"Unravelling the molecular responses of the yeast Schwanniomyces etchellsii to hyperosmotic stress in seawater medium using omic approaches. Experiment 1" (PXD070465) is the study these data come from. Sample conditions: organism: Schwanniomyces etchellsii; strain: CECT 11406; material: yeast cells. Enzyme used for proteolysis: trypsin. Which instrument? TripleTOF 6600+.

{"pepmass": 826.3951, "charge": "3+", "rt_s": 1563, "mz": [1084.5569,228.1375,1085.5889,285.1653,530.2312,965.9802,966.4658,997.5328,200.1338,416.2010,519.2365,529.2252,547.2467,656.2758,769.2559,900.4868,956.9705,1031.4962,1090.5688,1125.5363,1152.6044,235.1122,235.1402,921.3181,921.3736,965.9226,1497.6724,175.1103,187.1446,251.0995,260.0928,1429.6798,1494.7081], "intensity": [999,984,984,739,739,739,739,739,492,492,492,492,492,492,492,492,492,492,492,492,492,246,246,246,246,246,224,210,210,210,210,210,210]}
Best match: NLGMMPLDGSDYVSPDTTSHVLK
Chance of being right: 0.90
Theoretical neutral mass: 2476.1614 Da
Precursor error: +0.8 ppm
Bond coverage: 6 of 22
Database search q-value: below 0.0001
Measured neutral mass: 2476.163 Da
Interpreted peaks: {"228.1375": "b2+", "416.2010": "b4+", "529.2252": "b5-H2O+", "547.2467": "b5+", "900.4868": "y8+", "956.9705": "y18-H2O++", "965.9802": "y18++", "997.5328": "y9+", "1031.4962": "y19++", "1084.5569": "y10+", "1125.5363": "y21++"}